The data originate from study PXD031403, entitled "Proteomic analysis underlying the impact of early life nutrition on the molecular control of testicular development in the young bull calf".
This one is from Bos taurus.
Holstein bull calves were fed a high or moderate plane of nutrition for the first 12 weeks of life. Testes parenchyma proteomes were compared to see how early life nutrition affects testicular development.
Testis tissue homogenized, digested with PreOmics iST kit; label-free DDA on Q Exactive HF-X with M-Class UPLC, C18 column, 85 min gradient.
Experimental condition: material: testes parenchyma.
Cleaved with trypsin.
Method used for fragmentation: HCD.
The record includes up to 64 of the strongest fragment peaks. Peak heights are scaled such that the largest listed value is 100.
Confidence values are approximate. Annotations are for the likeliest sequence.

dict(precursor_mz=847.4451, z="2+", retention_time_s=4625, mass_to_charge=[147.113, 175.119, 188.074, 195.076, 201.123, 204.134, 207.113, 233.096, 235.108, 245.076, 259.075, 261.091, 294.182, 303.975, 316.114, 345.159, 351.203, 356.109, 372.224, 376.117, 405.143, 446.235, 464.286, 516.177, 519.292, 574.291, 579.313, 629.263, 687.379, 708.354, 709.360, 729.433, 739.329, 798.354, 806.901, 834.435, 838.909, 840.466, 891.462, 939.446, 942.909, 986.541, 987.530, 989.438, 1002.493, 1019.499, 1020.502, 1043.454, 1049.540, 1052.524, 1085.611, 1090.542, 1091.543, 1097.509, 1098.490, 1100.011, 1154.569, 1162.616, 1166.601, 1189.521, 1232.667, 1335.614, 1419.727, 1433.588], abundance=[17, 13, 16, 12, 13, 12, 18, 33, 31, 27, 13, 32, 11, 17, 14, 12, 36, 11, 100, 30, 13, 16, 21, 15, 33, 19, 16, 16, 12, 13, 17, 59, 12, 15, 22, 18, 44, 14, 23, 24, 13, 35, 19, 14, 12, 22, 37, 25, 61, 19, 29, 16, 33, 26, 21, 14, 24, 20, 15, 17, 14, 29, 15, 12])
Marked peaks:
147.113	y1
201.123	b2
204.134	y2
372.224	y4
519.292	y5
708.354	b7
729.433	y7
840.466	y8-17
986.541	y9
1085.611	y10
1232.667	y11
1419.727	b13
Ranked matches:
#1 ISSSSFVEQPIFPAGK [very high]
Modifications: none
Chemical formula: C78H120N18O24
Theoretical neutral mass: 1692.8723 Da
Intensity explained: 25%
Source protein: Protein O-mannosyl-transferase TMTC3 (TMTC3, E1BG63)
Residues: 821-836
Precursor neutral mass: 1692.876 Da
Another precursor seems to contribute: QM[Oxidation]EQISQFLQAAER/2 at m/z 847.91, with y1 175.119, b3 405.143, y4 446.235, y5 574.291, y6 687.379, y9 1049.540, y10 1162.616